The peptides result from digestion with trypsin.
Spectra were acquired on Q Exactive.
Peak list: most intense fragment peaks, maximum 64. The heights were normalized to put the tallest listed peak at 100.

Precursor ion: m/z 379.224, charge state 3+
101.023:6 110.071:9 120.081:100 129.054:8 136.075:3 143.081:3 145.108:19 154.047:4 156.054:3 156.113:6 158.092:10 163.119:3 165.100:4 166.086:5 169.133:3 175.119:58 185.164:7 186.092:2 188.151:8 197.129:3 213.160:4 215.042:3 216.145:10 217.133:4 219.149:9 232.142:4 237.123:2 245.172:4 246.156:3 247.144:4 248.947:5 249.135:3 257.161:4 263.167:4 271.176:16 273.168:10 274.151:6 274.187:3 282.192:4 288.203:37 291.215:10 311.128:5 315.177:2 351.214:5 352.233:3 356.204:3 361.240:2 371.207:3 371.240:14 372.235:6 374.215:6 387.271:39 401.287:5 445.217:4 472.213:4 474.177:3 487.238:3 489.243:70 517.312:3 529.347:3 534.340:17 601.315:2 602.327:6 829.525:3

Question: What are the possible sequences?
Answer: (+144.10)-QTDLFVLR, probability 99%

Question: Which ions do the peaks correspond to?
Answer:
y1	175.119
y2	288.203
y3	387.271
y4	534.340
b1	273.168
b2	374.215
b3	489.243
b4	602.327
y1-NH3	158.092
y2-NH3	271.176
y4-NH3	517.312
b2-H2O	356.204
b3-NH3	472.213
a1	245.172
int VL-CO	185.164
int VL	213.160
int FV-CO	219.149
int FV	247.144
F immonium	120.081
whole tag	145.108

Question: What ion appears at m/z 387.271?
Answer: The signal at m/z 387.271 corresponds to y3, namely the last 3 residues (VLR), charge 1+.

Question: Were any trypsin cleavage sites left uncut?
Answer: None.

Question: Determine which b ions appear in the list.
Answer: b1, b2, b3 and b4.

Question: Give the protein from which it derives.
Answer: T-cell immunomodulatory protein (Itfg1, Q99KW9), residues 60 to 67.